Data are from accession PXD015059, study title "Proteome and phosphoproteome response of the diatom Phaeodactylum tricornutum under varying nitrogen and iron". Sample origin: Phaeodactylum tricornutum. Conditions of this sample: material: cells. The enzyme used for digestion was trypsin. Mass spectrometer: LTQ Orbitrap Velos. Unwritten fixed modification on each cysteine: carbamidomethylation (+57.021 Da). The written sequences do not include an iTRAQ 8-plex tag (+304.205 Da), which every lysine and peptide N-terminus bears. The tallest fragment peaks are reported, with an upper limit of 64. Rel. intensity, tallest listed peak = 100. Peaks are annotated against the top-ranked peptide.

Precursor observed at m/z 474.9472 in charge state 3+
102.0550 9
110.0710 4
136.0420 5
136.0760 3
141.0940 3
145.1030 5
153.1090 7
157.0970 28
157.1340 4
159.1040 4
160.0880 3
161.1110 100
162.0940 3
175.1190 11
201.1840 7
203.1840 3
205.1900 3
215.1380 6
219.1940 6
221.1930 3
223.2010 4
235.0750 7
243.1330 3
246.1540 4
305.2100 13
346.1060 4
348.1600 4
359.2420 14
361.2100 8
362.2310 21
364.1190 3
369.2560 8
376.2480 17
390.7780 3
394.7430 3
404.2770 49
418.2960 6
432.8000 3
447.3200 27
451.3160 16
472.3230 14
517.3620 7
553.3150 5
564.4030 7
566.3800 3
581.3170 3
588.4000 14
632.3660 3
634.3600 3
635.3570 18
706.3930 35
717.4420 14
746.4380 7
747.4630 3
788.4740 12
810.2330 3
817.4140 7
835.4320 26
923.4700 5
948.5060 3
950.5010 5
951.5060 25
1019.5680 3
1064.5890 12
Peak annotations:
* 175.1190 = y1
* 246.1540 = y2
* 359.2420 = y3
* 472.3230 = y4
* 635.3570 = y5
* 706.3930 = y6
* 835.4320 = y7
* 948.5060 = y8
* 1019.5680 = y9
* 404.2770 = b1
* 588.4000 = b3
* 717.4420 = b4
* 788.4740 = b5
* 951.5060 = b6
* 1064.5890 = b7
* 817.4140 = y7-H2O
* 447.3200 = a2
* 215.1380 = int LE-CO
* 235.0750 = int AM[Dioxidation]
* 243.1330 = int LE
* 346.1060 = int EAM[Dioxidation]-H2O
* 348.1600 = int AM[Dioxidation]I
* 364.1190 = int EAM[Dioxidation]
* 102.0550 = Imm-E
* 305.2100 = whole tag
Plausible peptides:
1. VALEAM[Dioxidation]ILAR | 90%
Calculated mass: 1421.8219 Da
Explained intensity: 50%
Species: Phaeodactylum tricornutum
Observed mass: 1421.820 Da
Residues the ladder does not order: none